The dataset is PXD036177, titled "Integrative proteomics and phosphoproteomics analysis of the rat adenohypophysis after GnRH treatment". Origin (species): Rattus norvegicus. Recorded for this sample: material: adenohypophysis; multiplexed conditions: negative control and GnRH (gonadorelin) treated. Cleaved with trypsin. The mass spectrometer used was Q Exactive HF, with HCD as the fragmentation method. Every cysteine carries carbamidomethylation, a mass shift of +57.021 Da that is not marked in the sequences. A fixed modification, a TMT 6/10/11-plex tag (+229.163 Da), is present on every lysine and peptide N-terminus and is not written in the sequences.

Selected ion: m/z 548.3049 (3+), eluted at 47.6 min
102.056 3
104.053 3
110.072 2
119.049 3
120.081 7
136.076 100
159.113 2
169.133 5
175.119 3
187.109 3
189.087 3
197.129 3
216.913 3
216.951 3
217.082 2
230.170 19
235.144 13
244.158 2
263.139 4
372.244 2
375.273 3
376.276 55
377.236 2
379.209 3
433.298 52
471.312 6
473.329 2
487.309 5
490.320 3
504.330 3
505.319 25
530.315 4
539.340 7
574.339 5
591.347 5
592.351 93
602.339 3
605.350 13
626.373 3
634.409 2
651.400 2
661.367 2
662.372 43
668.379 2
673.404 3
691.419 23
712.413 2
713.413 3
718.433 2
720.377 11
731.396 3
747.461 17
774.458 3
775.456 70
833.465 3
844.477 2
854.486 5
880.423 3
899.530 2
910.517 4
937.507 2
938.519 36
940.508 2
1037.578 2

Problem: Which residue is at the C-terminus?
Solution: K (lysine).

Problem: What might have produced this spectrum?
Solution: LQMELMEYK
Match probability: 95%

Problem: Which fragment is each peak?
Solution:
  102.056 E immonium
  104.053 M immonium
  136.076 Y immonium
  230.170 whole tag
  376.276 y1
  471.312 b2
  539.340 y2
  668.379 y3
  731.396 b4
  844.477 b5